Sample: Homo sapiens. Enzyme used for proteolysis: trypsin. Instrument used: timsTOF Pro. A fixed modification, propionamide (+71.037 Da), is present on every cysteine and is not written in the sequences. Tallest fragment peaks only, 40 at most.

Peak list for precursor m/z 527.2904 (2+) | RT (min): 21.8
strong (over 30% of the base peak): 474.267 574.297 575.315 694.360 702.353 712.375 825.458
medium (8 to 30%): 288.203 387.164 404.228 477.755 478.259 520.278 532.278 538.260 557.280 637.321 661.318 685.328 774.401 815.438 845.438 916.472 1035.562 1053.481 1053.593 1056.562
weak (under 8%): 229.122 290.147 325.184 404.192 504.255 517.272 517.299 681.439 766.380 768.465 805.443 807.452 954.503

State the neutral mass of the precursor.
It is 1052.566 Da, since (m/z − 1.00728) × 2 gives that value.

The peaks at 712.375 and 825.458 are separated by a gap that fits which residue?
The separation is 113.083, consistent with leucine or isoleucine (L/I) at residue mass 113.084.

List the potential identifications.
VELHTGEIR
Confidence: very high, 99%

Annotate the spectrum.
y2 288.203
y4 474.267
y5 575.315
y6 712.375
y7 825.458
y8 954.503
y8++ 477.755
b2 229.122
b7 766.380
y6-H2O 694.360
y7-H2O 807.452
y7-H2O++ 404.228